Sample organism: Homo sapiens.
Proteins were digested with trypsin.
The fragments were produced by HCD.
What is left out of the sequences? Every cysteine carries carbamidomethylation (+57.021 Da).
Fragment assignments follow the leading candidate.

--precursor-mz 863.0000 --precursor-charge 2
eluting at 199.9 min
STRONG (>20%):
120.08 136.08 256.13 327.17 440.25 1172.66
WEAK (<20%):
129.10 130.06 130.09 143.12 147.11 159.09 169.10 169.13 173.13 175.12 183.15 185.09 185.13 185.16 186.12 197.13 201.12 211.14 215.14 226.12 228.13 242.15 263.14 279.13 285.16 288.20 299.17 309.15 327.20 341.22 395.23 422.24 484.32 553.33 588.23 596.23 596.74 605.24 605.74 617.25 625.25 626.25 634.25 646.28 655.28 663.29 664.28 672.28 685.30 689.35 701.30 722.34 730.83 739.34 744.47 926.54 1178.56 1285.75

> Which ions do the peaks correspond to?
175.12 y(1) +R | 288.20 y(2) +I | 484.32 y(4) +PV | 744.47 y(6) +FI | 1172.66 y(10) | 1285.75 y(11) +L | 256.13 b(2) +[Acetyl]-VN | 327.17 b(3) +A | 440.25 b(4) +L | 553.33 b(5) +L | 309.15 b(3)-H2O | 422.24 b(4)-H2O | 228.13 a(2) | 299.17 a(3) | 169.13 internal PV-CO | 183.15 internal LP-CO | 185.13 internal AL | 197.13 internal PV | 211.14 internal LP | 689.35 internal PTETFI | 120.08 Imm-F

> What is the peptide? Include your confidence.
  [Acetyl]-VNALLPTETFIPVIR [99%]

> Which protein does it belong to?
HEAT repeat-containing protein 1 (HEATR1, Q9H583), residues 1591 to 1605.

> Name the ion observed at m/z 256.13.
The ion b(2) accounts for m/z 256.13: the first 2 residues (VN), charge 1+.

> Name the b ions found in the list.
b2, b3, b4 and b5.